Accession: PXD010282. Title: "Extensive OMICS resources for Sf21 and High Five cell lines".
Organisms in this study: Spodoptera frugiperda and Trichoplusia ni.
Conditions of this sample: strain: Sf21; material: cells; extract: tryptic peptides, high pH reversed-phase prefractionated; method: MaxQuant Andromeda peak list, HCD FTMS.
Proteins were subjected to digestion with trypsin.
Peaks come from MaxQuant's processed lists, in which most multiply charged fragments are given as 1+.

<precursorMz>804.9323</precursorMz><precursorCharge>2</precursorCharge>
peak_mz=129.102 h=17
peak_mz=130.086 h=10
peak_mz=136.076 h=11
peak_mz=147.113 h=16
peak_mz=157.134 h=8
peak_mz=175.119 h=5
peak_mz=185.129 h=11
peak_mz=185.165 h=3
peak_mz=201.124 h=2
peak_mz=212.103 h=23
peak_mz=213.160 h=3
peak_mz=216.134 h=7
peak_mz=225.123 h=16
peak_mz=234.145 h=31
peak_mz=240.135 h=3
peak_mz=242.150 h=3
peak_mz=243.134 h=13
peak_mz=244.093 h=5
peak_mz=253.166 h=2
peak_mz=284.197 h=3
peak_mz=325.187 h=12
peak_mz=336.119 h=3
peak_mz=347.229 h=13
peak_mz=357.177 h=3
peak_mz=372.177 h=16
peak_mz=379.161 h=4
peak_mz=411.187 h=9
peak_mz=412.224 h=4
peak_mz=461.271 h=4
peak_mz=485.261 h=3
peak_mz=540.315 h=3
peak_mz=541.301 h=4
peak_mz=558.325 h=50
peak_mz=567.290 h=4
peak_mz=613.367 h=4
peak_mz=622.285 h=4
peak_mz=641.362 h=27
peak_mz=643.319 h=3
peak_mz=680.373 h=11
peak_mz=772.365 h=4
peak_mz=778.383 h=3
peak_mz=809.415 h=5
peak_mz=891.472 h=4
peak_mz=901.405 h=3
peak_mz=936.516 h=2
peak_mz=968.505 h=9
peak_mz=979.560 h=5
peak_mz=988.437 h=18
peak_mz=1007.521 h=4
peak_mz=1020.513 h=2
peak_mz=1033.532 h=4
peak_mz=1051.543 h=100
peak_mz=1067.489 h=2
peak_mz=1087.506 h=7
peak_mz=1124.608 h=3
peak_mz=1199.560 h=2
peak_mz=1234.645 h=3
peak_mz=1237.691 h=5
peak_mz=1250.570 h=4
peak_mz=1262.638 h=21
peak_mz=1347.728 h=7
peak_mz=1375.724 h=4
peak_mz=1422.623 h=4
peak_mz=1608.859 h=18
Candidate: [+42.0106]-SIEIRPPTDPNLSK - 99%
PTMs: acetylation on the N-terminus
Formula: C70H117N19O24
Calculated mass: 1607.8519 Da
Precursor mass error: -1.1 ppm
Protein: Mitochondrial import inner membrane translocase subunit TIM22 (LOC118275135, A0A2H1WP47)
Residues the ladder does not order: S1-I2, P6-T8
Matched peaks:
peak_mz=129.102 h=17 id=y1-H2O
peak_mz=130.086 h=10 id=y1-NH3
peak_mz=136.076 h=11 id=n/a
peak_mz=147.113 h=16 id=y1
peak_mz=157.134 h=8 id=n/a
peak_mz=175.119 h=5 id=n/a
peak_mz=185.129 h=11 id=n/a
peak_mz=185.165 h=3 id=n/a
peak_mz=201.124 h=2 id=int. LS
peak_mz=212.103 h=23 id=int. PN
peak_mz=213.160 h=3 id=n/a
peak_mz=216.134 h=7 id=y2-H2O
peak_mz=225.123 h=16 id=b2-H2O
peak_mz=234.145 h=31 id=y2
peak_mz=240.135 h=3 id=n/a
peak_mz=242.150 h=3 id=n/a
peak_mz=243.134 h=13 id=b2
peak_mz=244.093 h=5 id=n/a
peak_mz=253.166 h=2 id=n/a
peak_mz=284.197 h=3 id=n/a
peak_mz=325.187 h=12 id=int. PNL
peak_mz=336.119 h=3 id=n/a
peak_mz=347.229 h=13 id=y3
peak_mz=357.177 h=3 id=n/a
peak_mz=372.177 h=16 id=b3
peak_mz=379.161 h=4 id=n/a
peak_mz=411.187 h=9 id=int. PPTD
peak_mz=412.224 h=4 id=n/a
peak_mz=461.271 h=4 id=y4
peak_mz=485.261 h=3 id=b4
peak_mz=540.315 h=3 id=y5-H2O
peak_mz=541.301 h=4 id=y5-NH3
peak_mz=558.325 h=50 id=y5
peak_mz=567.290 h=4 id=n/a
peak_mz=613.367 h=4 id=a5
peak_mz=622.285 h=4 id=int. PPTDPN
peak_mz=641.362 h=27 id=b5
peak_mz=643.319 h=3 id=n/a
peak_mz=680.373 h=11 id=n/a
peak_mz=772.365 h=4 id=n/a
peak_mz=778.383 h=3 id=n/a
peak_mz=809.415 h=5 id=n/a
peak_mz=891.472 h=4 id=n/a
peak_mz=901.405 h=3 id=n/a
peak_mz=936.516 h=2 id=b8
peak_mz=968.505 h=9 id=y9
peak_mz=979.560 h=5 id=n/a
peak_mz=988.437 h=18 id=n/a
peak_mz=1007.521 h=4 id=n/a
peak_mz=1020.513 h=2 id=n/a
peak_mz=1033.532 h=4 id=b9-H2O
peak_mz=1051.543 h=100 id=b9
peak_mz=1067.489 h=2 id=n/a
peak_mz=1087.506 h=7 id=n/a
peak_mz=1124.608 h=3 id=y10
peak_mz=1199.560 h=2 id=n/a
peak_mz=1234.645 h=3 id=a11
peak_mz=1237.691 h=5 id=y11
peak_mz=1250.570 h=4 id=n/a
peak_mz=1262.638 h=21 id=b11
peak_mz=1347.728 h=7 id=a12
peak_mz=1375.724 h=4 id=b12
peak_mz=1422.623 h=4 id=n/a
peak_mz=1608.859 h=18 id=prec